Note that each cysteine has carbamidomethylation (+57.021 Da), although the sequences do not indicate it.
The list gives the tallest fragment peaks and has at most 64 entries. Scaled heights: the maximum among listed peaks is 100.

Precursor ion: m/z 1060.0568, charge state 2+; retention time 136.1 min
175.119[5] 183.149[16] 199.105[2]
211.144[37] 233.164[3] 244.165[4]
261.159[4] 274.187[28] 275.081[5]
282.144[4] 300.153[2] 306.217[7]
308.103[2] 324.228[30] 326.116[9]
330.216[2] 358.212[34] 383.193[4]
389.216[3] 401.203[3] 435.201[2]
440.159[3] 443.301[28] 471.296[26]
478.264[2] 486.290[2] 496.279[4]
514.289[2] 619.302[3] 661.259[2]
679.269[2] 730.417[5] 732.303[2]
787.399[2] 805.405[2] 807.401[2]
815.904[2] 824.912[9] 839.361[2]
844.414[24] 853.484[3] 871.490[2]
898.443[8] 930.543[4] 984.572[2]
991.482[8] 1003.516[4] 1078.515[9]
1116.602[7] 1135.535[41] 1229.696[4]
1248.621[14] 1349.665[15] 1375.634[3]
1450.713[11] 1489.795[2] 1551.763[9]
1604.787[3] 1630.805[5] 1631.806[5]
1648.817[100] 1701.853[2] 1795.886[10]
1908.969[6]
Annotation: 175.119 is y1 | 183.149 is a2 | 199.105 is int(PT) | 211.144 is b2 | 233.164 is int(LF-CO) | 261.159 is int(LF) | 274.187 is y2 | 282.144 is int(PTT-H2O) | 300.153 is int(PTT) | 306.217 is b3-H2O | 324.228 is b3 | 358.212 is int(PLF) | 389.216 is y3 | 401.203 is int(PTTT) | 443.301 is a4 | 471.296 is b4 | 514.289 is int(PTTTI) | 619.302 is y5 | 815.904 is y15-H2O^2+ | 824.912 is y15^2+ | 844.414 is y7 | 853.484 is b8-H2O | 871.490 is b8 | 898.443 is y16^2+ | 984.572 is b9 | 991.482 is y8 | 1003.516 is y18^2+ | 1078.515 is y9 | 1135.535 is y10 | 1248.621 is y11 | 1349.665 is y12 | 1450.713 is y13 | 1551.763 is y14 | 1630.805 is y15-H2O | 1631.806 is y15-H2O M+1 | 1648.817 is y15 | 1795.886 is y16 | 1908.969 is y17
Hits:
1) LPLFPTTTIGSFPQTEDVR, 0.99
Modifications: none | Calculated monoisotopic mass: 2118.0997 Da | Precursor mass error: -0.3 ppm | Explained intensity: 86% | Backbone bonds with an ion: 16 of 18 | Source protein: 5-methyltetrahydropteroyltriglutamate--homocysteine methyltransferase (metE, O67606) | Protein positions: 426-444 | Observed mass: 2118.099 Da

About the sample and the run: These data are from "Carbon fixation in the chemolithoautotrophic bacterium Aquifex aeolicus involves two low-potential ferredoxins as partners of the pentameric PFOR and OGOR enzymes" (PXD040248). Organism of origin: Aquifex aeolicus. Recorded for this sample: strain: VF5; material: cells; medium: SME mineral medium with thiosulfate under H2/CO2; time: late exponential phase; extract: total protein extract (5% SDS), S-Trap digestion. Protein digestion was performed with trypsin. MS2 spectra: HCD, acquired on Q Exactive.